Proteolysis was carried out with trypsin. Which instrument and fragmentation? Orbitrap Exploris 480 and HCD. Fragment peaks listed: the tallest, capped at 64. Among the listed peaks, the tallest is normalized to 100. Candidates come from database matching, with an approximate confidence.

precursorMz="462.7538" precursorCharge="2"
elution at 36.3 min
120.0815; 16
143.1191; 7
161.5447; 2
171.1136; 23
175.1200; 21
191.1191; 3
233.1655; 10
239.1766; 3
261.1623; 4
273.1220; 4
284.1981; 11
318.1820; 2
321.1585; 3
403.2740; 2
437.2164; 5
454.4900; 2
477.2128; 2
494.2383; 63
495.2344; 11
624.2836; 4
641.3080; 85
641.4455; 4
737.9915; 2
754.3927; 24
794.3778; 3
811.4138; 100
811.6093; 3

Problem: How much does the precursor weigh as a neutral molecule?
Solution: 923.493 Da, which is the difference m/z − 1.00728 multiplied by 2.

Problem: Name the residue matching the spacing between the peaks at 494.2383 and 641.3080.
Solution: The interval measures 147.0697 and matches phenylalanine (F), residue mass 147.0684.

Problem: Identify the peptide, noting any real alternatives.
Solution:
1. IGLFGFDR, almost certain

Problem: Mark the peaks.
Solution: y1 (175.1200), y3 (437.2164), y4 (494.2383), y5 (641.3080), y5²⁺ (321.1585), y6 (754.3927), y7 (811.4138), b2 (171.1136), b3 (284.1981), y2-NH3 (273.1220), y4-NH3 (477.2128), y5-NH3 (624.2836), a2 (143.1191), internal LF-CO (233.1655), internal LF (261.1623), internal GLF (318.1820), imm. F (120.0815)

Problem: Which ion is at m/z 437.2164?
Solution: mz=437.2164; ion=y3; description=the last 3 residues (FDR), charge 1+

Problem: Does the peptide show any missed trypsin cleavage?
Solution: Zero missed sites.

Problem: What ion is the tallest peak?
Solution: The peak at m/z 811.4138 is assigned to y7, which represents the last 7 residues (GLFGFDR), charge 1+.

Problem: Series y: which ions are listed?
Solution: y1, y3, y4, y5, y6 and y7.